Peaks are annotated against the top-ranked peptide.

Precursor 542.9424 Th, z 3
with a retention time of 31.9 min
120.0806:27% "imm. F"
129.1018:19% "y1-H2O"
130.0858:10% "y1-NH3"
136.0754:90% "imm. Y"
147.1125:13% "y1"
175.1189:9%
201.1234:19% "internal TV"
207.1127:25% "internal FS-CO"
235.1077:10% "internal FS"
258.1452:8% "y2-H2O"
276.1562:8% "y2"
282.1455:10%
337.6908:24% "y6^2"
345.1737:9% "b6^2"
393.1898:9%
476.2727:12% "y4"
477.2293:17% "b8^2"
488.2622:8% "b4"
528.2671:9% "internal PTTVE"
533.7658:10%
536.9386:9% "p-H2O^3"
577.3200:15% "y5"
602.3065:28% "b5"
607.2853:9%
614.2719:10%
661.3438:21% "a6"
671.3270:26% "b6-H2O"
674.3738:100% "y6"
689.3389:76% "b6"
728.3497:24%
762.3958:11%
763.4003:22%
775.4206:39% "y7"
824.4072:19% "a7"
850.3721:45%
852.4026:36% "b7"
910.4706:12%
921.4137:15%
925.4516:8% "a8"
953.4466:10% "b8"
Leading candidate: RPFSNSYTPTTVEK
Est. probability: 99%
PTMs: none
Theoretical neutral mass: 1625.8049 Da
Cleavages seen: 9 of 13
Stretches of unproven order: R1-S4, T11-V12

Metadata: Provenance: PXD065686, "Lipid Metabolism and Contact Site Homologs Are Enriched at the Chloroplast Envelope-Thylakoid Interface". The sample was sourced from Lathyrus oleraceus. Sample conditions: material: chloroplast membrane fraction; extract: sucrose gradient membrane fraction, in-gel tryptic digest. The sample was digested using trypsin. Instrument | Orbitrap Eclipse.